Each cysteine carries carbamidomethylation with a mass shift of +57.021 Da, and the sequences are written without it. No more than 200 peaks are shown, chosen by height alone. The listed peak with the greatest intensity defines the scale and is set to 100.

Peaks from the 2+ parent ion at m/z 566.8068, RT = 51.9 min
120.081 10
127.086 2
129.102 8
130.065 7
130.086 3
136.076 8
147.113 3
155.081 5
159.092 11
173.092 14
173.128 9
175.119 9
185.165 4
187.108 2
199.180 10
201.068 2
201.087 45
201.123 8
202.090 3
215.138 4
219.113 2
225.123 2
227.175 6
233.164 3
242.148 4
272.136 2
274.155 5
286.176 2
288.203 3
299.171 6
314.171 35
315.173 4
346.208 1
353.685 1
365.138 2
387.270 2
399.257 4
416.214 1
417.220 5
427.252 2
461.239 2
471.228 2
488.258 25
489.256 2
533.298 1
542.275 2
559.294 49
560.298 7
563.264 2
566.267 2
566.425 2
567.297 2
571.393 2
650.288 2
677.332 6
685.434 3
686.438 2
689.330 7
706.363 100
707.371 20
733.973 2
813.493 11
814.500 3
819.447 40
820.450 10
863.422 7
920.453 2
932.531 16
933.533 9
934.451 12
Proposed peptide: AELLFAAQNR
Est. probability: 0.99
Modified residues: none
Formula: C50H81N15O15
Calculated mass: 1131.6037 Da
Precursor error: -4.1 ppm
Backbone bonds with an ion: 7 of 9
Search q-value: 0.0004
Neutral mass: 1131.599 Da
Residues whose order the peaks leave open: A1-E2, Q8-N9
Peak identities: 175.12 y1, 417.22 y3, 488.26 y4, 559.29 y5, 706.36 y6, 353.69 y6²⁺, 819.45 y7, 932.53 y8, 201.09 b2, 314.17 b3, 427.25 b4, 272.14 y2-NH3, 471.23 y4-NH3, 689.33 y6-NH3, 173.09 a2, 286.18 a3, 399.26 a4, 199.18 LL-CO internal, 219.11 FA internal, 227.18 LL internal, 120.08 imm. F, 202.09 b2+i, 315.17 b3+i, 489.26 y4+i, 560.30 y5+i, 707.37 y6+i, 820.45 y7+i, 933.53 y8+i

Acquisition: Protease: trypsin. Data were collected with HCD fragmentation on Q Exactive.